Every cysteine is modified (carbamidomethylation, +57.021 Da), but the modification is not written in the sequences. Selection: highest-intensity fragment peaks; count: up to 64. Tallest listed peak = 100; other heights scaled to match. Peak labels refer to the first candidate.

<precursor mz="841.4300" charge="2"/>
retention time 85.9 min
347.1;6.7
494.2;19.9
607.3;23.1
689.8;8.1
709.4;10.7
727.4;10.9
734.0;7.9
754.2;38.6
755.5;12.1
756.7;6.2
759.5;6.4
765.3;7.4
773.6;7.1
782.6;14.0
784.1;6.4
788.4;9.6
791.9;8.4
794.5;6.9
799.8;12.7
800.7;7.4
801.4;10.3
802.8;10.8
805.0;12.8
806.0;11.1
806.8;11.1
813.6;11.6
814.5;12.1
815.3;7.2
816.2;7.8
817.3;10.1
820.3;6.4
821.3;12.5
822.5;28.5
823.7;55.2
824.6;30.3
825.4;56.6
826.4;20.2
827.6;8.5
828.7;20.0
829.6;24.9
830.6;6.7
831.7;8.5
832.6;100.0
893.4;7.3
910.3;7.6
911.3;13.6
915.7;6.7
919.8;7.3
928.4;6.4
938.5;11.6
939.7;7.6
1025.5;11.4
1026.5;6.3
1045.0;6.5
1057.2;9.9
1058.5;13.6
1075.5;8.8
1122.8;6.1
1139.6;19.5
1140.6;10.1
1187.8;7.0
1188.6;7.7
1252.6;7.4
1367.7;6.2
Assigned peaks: {"y3": 347.1, "y4": 494.2, "y5": 607.3, "y13^2": 734.0, "y6": 754.2, "y7": 825.4, "y7 13C": 826.4, "prec-H2O^2": 832.6, "b9-H2O": 910.3, "b9-NH3": 911.3, "b9": 928.4, "y8": 938.5, "y9": 1025.5, "y9 13C": 1026.5, "b10-NH3": 1058.5, "b10": 1075.5, "y10": 1139.6, "y10 13C": 1140.6, "b11": 1188.6, "y11": 1252.6, "y12": 1367.7}
Best match: QSVDLNSIAFLFDGR 99%
Molecular formula: C75H116N20O24
Mass error: -1.0 ppm
Share of listed intensity explained: 45%
Bond coverage: 11 of 14
Neutral mass: 1680.845 Da

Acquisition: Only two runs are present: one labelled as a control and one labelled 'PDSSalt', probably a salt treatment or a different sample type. enzyme=trypsin. Precursors were fragmented using CID. The fragment scans are low resolution (about ±0.5 m/z).